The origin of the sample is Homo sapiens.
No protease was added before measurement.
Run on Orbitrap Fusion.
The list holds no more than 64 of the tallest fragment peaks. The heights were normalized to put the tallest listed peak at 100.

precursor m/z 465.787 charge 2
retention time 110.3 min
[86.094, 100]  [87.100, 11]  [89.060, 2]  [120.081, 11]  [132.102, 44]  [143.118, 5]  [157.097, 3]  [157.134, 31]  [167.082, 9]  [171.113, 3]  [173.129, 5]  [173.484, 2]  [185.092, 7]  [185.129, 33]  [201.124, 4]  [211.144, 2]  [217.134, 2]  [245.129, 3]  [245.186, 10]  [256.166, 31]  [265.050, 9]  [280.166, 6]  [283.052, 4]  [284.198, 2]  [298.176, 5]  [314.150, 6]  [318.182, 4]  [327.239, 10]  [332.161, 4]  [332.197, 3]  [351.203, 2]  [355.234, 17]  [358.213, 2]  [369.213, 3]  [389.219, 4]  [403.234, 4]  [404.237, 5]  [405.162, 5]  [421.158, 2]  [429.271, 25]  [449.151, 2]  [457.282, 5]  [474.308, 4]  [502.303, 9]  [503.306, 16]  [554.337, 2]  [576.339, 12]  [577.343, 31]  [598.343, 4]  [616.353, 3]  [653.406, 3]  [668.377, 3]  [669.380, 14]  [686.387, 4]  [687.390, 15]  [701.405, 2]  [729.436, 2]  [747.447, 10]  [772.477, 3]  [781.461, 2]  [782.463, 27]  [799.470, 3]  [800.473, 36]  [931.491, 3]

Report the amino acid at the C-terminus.
L/I = leucine or isoleucine.

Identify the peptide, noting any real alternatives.
ALAVFPSLL
Certainty: 0.99

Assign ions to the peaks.
86.094 L/I immonium | 132.102 y1 | 185.129 b2 | 256.166 b3 | 157.134 a2 | 429.271 y4 | 355.234 b4 | 576.339 y5 | 120.081 F immonium | 327.239 a4 | 245.186 y2 | 502.303 b5 | 167.082 internal PS-18 | 185.092 internal PS | 280.166 internal PSL-18 | 314.150 internal FPS-18 | 298.176 internal PSL | 143.118 internal AV-28 | 173.129 internal SL-28 | 474.308 a5 | 686.387 b7 | 332.161 internal FPS | 318.182 internal AVF | 201.124 internal SL | 668.377 b7-18 | 245.129 internal FP | 157.097 internal PS-28 | 171.113 internal AV | 799.470 b8 | 217.134 internal FP-28 | 284.198 internal LAV | 781.461 b8-18

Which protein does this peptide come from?
Importin subunit alpha-1 (KPNA2, P52292), residues 336 to 344.

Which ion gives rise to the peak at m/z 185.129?
The signal at m/z 185.129 corresponds to b2, namely the first 2 residues (AL), charge 1+.

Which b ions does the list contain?
b2, b3, b4, b5, b7 and b8.